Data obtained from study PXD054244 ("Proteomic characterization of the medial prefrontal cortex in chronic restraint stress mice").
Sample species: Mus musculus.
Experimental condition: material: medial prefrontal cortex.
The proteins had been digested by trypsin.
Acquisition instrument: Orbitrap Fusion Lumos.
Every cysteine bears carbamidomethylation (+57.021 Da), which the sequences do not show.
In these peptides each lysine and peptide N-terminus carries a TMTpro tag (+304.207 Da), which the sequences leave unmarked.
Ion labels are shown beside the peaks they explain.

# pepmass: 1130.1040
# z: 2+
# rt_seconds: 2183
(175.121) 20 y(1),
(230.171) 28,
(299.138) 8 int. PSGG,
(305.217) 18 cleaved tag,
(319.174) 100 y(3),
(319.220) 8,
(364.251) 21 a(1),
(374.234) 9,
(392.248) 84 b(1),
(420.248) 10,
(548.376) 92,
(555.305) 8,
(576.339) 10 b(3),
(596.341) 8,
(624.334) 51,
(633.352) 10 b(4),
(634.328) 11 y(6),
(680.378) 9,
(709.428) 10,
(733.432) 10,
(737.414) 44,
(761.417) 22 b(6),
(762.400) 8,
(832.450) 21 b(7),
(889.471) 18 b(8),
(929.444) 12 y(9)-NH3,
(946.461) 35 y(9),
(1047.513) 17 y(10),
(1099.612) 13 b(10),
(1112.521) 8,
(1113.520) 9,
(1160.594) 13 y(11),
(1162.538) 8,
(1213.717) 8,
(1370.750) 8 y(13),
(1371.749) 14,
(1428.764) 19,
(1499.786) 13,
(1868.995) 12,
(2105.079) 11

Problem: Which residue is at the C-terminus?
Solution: Arginine (R)

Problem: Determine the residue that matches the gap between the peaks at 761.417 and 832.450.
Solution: The step is 71.033; alanine (A) has residue mass 71.037 and matches it.

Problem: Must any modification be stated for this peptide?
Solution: No modification to report.

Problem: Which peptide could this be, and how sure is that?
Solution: SPSGGAAGPLLTPSQSLDGSR (0.99)